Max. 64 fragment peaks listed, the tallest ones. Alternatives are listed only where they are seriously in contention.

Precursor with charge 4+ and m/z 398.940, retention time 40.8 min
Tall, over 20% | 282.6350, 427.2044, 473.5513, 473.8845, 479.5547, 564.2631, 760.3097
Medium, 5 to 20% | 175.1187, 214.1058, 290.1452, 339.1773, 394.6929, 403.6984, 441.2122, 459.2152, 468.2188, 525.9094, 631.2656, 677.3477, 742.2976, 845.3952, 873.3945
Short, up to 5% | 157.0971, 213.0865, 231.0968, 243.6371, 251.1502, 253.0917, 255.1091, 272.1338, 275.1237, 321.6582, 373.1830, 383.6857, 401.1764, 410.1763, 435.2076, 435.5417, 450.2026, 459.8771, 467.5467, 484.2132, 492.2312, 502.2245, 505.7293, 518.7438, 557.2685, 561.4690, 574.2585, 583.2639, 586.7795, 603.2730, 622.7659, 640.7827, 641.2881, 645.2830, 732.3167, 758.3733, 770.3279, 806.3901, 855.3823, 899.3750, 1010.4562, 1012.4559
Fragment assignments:
157.0971 → b1
175.1187 → y1
213.0865 → int ET-H2O
214.1058 → y3++
231.0968 → int ET
251.1502 → int LH
253.0917 → int HD
272.1338 → y2-H2O
275.1237 → int HH
282.6350 → y4++
290.1452 → y2
339.1773 → y5++
394.6929 → y6-H2O++
401.1764 → int DRE
403.6984 → y6++
410.1763 → y3-NH3
427.2044 → y3
435.2076 → b10+++
435.5417 → b10+++ iso1
441.2122 → y10+++
459.2152 → y7-H2O++
468.2188 → y7++
473.5513 → b11+++
473.8845 → b11+++ iso1
479.5547 → y11+++
502.2245 → int DRET
518.7438 → y8++
557.2685 → b4
564.2631 → y4
574.2585 → y9-H2O++
583.2639 → y9++
641.2881 → b5-NH3
677.3477 → y5
770.3279 → b6-NH3
806.3901 → y6
899.3750 → b7-NH3
1012.4559 → b8-NH3
Match: (+43.01)-LDRETEELHHDR (confidence 99%)
Modified residues: carbamylation on the N-terminus
Formula: C64H101N23O25
Calculated monoisotopic mass: 1591.7339 Da
Explained intensity: 76%
Protein match: Endothelial differentiation-related factor 1 (EDF1, O60869)
Position in protein: 61-72
Organism: Homo sapiens
Measured neutral mass: 1591.731 Da

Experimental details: Biological source: Homo sapiens. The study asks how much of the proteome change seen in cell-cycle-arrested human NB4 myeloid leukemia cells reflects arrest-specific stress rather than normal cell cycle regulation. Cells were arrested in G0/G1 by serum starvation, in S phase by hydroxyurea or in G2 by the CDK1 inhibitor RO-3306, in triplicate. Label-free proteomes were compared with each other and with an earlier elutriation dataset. The protein sample was treated with trypsin for digestion. The technique used to fragment the peptides was HCD.